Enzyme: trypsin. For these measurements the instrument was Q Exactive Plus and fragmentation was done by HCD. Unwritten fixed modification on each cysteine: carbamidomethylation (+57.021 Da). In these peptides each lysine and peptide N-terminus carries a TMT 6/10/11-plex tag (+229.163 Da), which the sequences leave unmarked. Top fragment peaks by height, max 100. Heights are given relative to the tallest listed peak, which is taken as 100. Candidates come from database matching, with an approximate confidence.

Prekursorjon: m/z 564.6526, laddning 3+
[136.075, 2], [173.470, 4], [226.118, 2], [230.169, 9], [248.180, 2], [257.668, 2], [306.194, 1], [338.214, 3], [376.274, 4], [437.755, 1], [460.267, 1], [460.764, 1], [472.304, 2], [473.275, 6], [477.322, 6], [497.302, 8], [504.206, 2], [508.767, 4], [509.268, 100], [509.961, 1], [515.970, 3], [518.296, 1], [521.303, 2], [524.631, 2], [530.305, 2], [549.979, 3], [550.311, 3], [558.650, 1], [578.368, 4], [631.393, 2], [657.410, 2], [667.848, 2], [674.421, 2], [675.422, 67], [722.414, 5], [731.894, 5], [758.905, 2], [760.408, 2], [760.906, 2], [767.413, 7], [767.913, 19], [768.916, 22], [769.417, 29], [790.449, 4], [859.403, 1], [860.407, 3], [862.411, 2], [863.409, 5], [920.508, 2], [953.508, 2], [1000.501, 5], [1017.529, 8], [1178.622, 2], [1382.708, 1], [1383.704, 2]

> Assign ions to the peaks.
Imm-Y 136.075; internal PQ 226.118; whole tag 230.169; b3^2 257.668; b4^2 306.194; y4^2 338.214; y1 376.274; y2 477.322; b3-17 497.302; internal PQYD 504.206; b7^2 509.268; precursor-18^3 558.650; y3 578.368; y4-18 657.410; y4 675.422; b5-17 722.414; y5 790.449; y6 953.508; b7-17 1000.501; b7 1017.529; y8 1178.622

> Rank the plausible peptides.
AGRPQYDPTTK
ID confidence: confident

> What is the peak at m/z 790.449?
m/z 790.449 corresponds to y5, i.e. the last 5 residues (DPTTK), charge 1+.

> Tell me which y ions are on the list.
y1, y2, y3, y4, y5, y6 and y8.

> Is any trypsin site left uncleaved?
No missed cleavages.

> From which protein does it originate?
DUF788 domain-containing protein (CTHT_0022670, G0S4F9, Chaetomium thermophilum), residues 63 to 73.